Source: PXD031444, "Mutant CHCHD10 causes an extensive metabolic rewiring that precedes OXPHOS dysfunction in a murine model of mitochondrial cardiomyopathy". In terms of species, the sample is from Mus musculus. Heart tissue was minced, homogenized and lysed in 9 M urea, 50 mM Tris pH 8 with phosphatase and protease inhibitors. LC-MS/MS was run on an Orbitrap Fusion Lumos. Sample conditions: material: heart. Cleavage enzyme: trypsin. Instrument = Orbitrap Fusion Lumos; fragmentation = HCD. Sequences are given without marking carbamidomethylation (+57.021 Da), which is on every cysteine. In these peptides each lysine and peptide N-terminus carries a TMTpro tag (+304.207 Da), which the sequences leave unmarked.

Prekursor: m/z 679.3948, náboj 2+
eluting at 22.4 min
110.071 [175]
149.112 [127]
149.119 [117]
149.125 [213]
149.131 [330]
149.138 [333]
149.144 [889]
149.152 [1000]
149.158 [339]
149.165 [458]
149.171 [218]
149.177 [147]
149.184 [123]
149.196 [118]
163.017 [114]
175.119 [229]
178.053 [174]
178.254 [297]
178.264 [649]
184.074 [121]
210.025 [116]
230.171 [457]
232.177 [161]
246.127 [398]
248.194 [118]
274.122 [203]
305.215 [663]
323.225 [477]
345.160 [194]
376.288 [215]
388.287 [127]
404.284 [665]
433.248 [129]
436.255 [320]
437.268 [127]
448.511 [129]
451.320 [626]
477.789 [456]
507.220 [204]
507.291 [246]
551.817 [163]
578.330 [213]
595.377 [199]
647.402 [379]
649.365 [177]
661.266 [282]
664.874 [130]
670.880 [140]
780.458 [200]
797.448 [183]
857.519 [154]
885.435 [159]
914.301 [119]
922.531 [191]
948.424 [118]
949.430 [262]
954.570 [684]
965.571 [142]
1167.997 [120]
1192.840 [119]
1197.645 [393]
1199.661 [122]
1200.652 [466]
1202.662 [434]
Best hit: MAAANGSK [90%]
Modifications: only the fixed ones
Formula: C45[13C]14H102N12[15N]4O17S
Calculated mass: 1356.7681 Da
Precursor mass error: +5.1 ppm
Intensity explained: 17%
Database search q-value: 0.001
Observed mass: 1356.775 Da
Stretches of unproven order: G6-S7
Assignments: 305.22 is cleaved tag; 451.32 is y(1); 436.26 is b(1); 507.29 is b(2); 578.33 is b(3); 780.46 is y(5); 595.38 is y(3); 922.53 is y(7); 649.37 is b(4); 670.88 is prec-NH3^2